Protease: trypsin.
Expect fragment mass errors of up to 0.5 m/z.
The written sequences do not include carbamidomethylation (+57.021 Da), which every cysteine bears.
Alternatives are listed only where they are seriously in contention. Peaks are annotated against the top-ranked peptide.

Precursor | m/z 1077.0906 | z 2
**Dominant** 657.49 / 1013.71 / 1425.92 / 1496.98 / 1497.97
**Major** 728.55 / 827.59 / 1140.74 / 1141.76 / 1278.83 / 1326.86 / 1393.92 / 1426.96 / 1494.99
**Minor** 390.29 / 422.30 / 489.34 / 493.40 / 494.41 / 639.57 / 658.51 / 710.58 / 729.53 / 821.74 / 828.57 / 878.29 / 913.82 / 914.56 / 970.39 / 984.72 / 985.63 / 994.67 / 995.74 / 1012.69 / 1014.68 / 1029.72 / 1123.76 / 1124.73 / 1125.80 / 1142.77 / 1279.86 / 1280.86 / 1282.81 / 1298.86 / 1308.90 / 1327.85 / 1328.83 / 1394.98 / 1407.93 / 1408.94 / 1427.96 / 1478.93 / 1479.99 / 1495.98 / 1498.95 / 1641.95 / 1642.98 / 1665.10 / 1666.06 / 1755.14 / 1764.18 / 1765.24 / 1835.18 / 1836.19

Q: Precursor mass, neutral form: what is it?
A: It comes to 2152.167 Da, via (m/z − 1.00728) × 2.

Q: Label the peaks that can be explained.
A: [(390.29, "y4"), (489.34, "y5"), (657.49, "y7"), (728.55, "y8"), (827.59, "y9"), (1013.71, "y10"), (1141.76, "y11"), (1278.83, "y12"), (1393.92, "y13"), (1494.99, "y14"), (1641.95, "y15"), (821.74, "y15^2"), (1755.14, "y16"), (878.29, "y16^2"), (913.82, "y17^2"), (970.39, "y18^2"), (1012.69, "b9"), (1140.74, "b10"), (1326.86, "b11"), (1425.92, "b12"), (1496.98, "b13"), (1665.10, "b15"), (1764.18, "b16"), (1835.18, "b17"), (639.57, "y7-H2O"), (710.58, "y8-H2O"), (1124.73, "y11-NH3"), (994.67, "b9-H2O"), (1308.90, "b11-H2O"), (1407.93, "b12-H2O"), (1408.94, "b12-NH3"), (1478.93, "b13-H2O"), (984.72, "a9"), (1298.86, "a11"), (1123.76, "y11-H2O or b10-NH3"), (658.51, "y7 isotope"), (729.53, "y8 isotope"), (828.57, "y9 isotope"), (1014.68, "y10 isotope"), (1125.80, "y11-NH3 isotope"), (1142.77, "y11 isotope"), (1279.86, "y12 isotope"), (1327.85, "b11 isotope"), (1394.98, "y13 isotope"), (1426.96, "b12 isotope"), (1479.99, "b13-H2O isotope"), (1495.98, "y14 isotope"), (1497.97, "b13 isotope"), (1642.98, "y15 isotope"), (1666.06, "b15 isotope"), (1765.24, "b16 isotope"), (1836.19, "b17 isotope")]

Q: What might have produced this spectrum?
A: TLLALFTDHQWVAPAVATAK [very high, 99%]

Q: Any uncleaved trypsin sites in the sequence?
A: Zero.

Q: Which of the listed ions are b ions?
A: b9, b10, b11, b12, b13, b15, b16 and b17.